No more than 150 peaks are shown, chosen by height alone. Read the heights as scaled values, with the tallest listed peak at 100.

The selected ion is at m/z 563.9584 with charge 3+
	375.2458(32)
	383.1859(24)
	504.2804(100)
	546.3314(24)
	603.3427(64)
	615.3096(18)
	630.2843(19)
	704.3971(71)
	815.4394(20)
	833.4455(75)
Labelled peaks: 504.2804 (y4); 603.3427 (y5); 704.3971 (y6); 833.4455 (y7); 615.3096 (b6); 815.4394 (y7-H2O); 383.1859 (b4-H2O)
Likeliest peptide: ESAIVDLEETVESLR
Probability: 90%
Also possible: none in contention
Mods: none; Elemental formula: C71H120N18O29; Mass error: +3.8 ppm; Explained intensity: 83%; Bond coverage: 5 of 14; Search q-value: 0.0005; Precursor neutral mass: 1688.853 Da

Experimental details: Organism: Arabidopsis thaliana. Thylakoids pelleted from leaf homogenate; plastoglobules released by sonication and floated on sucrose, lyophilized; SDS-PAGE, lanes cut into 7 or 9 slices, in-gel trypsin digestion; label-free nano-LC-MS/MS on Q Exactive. Conditions of this sample: strain: Col-0; time: 2.5 weeks growth; medium: soil, 16 hour photoperiod. Protein cleavage by trypsin. Instrument: Q Exactive.